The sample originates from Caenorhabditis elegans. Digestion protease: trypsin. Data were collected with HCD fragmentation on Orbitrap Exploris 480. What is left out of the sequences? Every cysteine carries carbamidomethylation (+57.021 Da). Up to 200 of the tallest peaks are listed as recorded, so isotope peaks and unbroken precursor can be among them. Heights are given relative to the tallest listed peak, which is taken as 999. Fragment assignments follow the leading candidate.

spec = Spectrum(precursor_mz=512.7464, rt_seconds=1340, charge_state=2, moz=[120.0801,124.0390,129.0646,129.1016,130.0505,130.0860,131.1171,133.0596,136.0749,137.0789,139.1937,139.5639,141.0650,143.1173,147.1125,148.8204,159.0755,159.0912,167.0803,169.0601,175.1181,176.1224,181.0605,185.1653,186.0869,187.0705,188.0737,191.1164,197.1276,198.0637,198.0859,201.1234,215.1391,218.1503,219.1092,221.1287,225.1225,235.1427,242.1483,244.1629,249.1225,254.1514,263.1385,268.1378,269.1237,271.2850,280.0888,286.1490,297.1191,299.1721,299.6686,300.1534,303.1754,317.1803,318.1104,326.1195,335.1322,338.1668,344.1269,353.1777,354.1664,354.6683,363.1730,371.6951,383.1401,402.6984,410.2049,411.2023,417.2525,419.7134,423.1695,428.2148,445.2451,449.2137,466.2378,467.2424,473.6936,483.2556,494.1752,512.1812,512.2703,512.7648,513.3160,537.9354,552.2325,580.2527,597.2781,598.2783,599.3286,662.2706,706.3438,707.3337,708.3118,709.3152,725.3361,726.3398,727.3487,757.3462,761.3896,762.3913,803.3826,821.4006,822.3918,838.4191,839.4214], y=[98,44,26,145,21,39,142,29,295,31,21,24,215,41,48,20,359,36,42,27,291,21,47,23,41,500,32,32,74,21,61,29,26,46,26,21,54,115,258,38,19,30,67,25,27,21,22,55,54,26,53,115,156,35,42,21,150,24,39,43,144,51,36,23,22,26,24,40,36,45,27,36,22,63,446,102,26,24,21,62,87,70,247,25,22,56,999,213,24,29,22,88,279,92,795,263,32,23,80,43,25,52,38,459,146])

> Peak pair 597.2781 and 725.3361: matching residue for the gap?
That is a gap of 128.0580, so it matches glutamine (Q) (residue mass 128.0586).

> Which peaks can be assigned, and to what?
- y4, 597.2781
- y5, 725.3361
- b2, 187.0705
- y6, 838.4191
- y3, 466.2378
- a2, 159.0755
- Imm-Y, 136.0749
- y1, 175.1181
- y5-NH3, 708.3118
- y5 M+1, 726.3398
- LQ internal, 242.1483
- y4 M+1, 598.2783
- y2, 303.1754
- y6 M+1, 839.4214
- b3, 300.1534
- y3 M+1, 467.2424
- y5-NH3 M+1, 709.3152
- y3-NH3, 449.2137
- y4-NH3, 580.2527
- y2-NH3, 286.1490
- y6-NH3, 821.4006
- y6(2+), 419.7134
- y6-NH3(2+), 411.2023
- b4, 428.2148
- y5(2+), 363.1730
- b2 M+1, 188.0737
- y5 M+2, 727.3487
- Imm-Y M+1, 137.0789
- b2-H2O, 169.0601
- QMY internal, 423.1695
- b4-H2O, 410.2049
- y1 M+1, 176.1224

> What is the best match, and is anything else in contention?
#1 GELQMYQR: very high

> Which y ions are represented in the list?
y1, y2, y3, y4, y5 and y6.

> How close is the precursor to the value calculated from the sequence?
The theoretical m/z is 512.7477, which gives an error of -2.5 ppm.

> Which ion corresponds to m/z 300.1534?
At m/z 300.1534 the ion is b3, which denotes the first 3 residues (GEL), charge 1+.